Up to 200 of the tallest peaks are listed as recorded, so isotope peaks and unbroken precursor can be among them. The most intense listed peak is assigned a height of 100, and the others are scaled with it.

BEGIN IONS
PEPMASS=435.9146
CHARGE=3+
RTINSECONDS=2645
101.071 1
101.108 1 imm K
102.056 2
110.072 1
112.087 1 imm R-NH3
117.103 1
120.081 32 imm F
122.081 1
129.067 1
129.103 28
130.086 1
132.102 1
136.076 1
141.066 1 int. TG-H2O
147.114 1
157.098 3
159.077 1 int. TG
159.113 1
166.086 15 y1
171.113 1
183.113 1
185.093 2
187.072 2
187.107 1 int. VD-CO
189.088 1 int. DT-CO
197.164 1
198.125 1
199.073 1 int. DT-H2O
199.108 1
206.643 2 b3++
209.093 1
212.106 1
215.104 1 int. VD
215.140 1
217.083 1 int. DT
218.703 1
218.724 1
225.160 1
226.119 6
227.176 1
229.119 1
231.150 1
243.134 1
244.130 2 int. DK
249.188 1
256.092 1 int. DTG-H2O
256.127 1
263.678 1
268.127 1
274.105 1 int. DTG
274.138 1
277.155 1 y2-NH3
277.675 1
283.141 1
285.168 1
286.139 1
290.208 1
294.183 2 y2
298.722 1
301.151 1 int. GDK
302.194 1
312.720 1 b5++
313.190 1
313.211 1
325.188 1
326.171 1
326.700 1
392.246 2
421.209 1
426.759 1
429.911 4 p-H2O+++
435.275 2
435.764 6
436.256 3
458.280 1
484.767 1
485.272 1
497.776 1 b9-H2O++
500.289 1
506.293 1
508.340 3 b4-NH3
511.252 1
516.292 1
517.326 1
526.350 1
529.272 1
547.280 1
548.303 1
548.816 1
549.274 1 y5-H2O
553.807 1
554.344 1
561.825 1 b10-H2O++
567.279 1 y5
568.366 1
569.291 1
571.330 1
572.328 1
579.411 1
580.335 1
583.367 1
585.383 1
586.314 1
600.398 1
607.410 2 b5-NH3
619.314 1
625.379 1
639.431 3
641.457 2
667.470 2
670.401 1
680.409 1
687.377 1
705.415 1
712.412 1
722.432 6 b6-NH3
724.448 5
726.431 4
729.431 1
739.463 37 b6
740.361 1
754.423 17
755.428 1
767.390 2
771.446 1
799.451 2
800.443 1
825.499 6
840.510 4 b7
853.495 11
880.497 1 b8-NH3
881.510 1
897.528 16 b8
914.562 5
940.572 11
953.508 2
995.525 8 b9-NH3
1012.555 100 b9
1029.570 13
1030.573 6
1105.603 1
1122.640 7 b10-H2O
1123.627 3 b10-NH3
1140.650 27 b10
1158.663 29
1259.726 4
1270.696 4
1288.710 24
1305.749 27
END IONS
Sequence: RVRLVDTGDKF (99%)
PTMs: none
Formula: C57H96N18O17
Theoretical neutral mass: 1304.7201 Da
Error: +1.4 ppm
Matched intensity: 50%
Bond coverage: 7 of 10
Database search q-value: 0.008
Species: Homo sapiens
Neutral mass: 1304.722 Da
Stretches of unproven order: R1-R3, L4-V5

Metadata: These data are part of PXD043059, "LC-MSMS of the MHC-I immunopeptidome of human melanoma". Sample: Homo sapiens. Sample details: extract: MHC class I immunoprecipitated peptides. Undigested sample; no protease applied. Acquired on orbitrap.